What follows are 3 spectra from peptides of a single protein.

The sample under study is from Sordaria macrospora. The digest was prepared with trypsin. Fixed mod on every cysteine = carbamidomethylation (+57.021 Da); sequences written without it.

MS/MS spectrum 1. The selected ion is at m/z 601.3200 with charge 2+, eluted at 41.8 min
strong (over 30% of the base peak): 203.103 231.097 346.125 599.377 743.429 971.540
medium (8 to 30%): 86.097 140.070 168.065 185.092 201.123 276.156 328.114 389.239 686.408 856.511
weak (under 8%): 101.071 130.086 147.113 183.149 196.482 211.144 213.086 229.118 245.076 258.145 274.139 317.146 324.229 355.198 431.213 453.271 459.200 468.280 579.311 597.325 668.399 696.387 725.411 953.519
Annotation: y7 743.429; a2 203.103; b3 346.125; y9 971.540; b2 231.097; y5 599.377; y8 856.511; y6 686.408; y3 389.239; internal DI-CO 201.123; internal SP 185.092; imm(L/I) 86.097; b3-H2O 328.114; y2 276.156; internal IGSP 355.198; internal PLLE 453.271; y1 147.113; y2-H2O 258.145; internal ED 245.076; internal PL 211.144; internal PL-CO 183.149; b2-H2O 213.086; internal DI 229.118; internal PLL 324.229; y1-NH3 130.086; y6-H2O 668.399
Candidates, best first:
1. TEDIGSPLLEK	99%

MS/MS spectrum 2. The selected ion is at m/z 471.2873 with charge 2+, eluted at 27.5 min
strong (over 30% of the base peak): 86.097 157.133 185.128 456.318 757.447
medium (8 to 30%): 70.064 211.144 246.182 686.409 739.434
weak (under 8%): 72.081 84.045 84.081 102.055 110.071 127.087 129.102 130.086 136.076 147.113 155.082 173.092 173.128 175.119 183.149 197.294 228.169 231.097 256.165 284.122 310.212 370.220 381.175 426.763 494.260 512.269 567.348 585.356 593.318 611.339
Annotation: a2 157.133; imm(L/I) 86.097; y7 757.447; b2 185.128; y4 456.318; y6 686.409; y7-H2O 739.434; imm(P) 70.064; y2 246.182; internal PI 211.144; internal PIV 310.212; y5 585.356; y5-H2O 567.348; internal PI-CO 183.149; y1-H2O 129.102; y1 147.113; imm(V) 72.081; imm(E) 102.055; b3 256.165; internal AT-H2O 155.082; y8-H2O^2+ 426.763; y7-H2O^2+ 370.220; internal TE 231.097; y1-NH3 130.086; imm(E-H2O) 84.045; internal AT 173.092; a3 228.169; imm(K-NH3) 84.081
Candidates, best first:
1. ALATEPIVK	99%

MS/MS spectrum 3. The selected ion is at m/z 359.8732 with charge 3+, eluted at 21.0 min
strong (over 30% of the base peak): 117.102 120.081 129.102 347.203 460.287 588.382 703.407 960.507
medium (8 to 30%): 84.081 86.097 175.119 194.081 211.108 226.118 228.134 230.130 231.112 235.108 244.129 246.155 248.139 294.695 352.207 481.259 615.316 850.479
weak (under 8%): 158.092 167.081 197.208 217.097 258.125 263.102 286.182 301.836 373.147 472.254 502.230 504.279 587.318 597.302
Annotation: y3 347.203; y4 460.287; y6 703.407; y5 588.382; imm(F) 120.081; y7 850.479; imm(L/I) 86.097; y1 175.119; y8-NH3^2+ 481.259; b2 228.134; b2-NH3 211.108; imm(K-NH3) 84.081; y2 246.155; y5^2+ 294.695; internal DK 244.129; y6^2+ 352.207; internal FD-CO 235.108; internal FDKI 504.279; y5-NH3^2+ 286.182; y1-NH3 158.092; internal FD 263.102
Candidates, best first:
1. VQFDKITAR	99%

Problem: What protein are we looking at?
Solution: Ribonucleoside-diphosphate reductase (SMACR_07771, A0A8S8ZNK6).

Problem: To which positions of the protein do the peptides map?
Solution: VQFDKITAR (13-21), ALATEPIVK (865-873), TEDIGSPLLEK (874-884).

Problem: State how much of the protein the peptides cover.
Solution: 3% coverage, from 29 of 937 residues.